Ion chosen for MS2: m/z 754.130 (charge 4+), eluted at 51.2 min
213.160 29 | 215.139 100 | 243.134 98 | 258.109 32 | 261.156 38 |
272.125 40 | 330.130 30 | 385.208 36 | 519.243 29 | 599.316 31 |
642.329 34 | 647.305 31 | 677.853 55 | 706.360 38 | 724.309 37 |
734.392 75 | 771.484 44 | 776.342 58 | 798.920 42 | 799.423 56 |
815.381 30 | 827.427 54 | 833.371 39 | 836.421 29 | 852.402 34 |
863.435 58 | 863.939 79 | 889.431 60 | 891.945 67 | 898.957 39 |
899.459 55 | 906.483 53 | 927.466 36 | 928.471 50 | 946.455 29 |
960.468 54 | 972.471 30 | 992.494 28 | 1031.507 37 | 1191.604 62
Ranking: {"RLEAEKDELQAALE[+57.0215]EAEAALEQEENK": 0.30, "RLEAEKDELQAALEEAE[+57.0215]AALEQEENK": 0.20, "RLEAEKDELQAALEE[+57.0215]AEAALEQEENK": 0.20, "anything else": 0.30}
Positional isomers that this scan does not fully resolve.
Measured neutral mass: 3012.491 Da
Peak assignments for the leading candidate: y2 at 261.156; internal AEA at 272.125; internal EAE at 330.130; internal EAAL at 385.208; y4 at 519.243; b5 at 599.316; b11++ at 642.329; y5 at 647.305; b12++ at 677.853; b13++ at 734.392; y6 at 776.342; b14++ at 827.427; y7 at 889.431; b15++ at 891.945; b16++ at 927.466; y8 at 960.468; y9 at 1031.507

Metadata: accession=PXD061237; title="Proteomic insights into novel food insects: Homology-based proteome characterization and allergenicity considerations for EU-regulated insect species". Experimental condition: material: dried whole insect powder. Enzyme used for proteolysis: trypsin. The instrument was Q Exactive HF.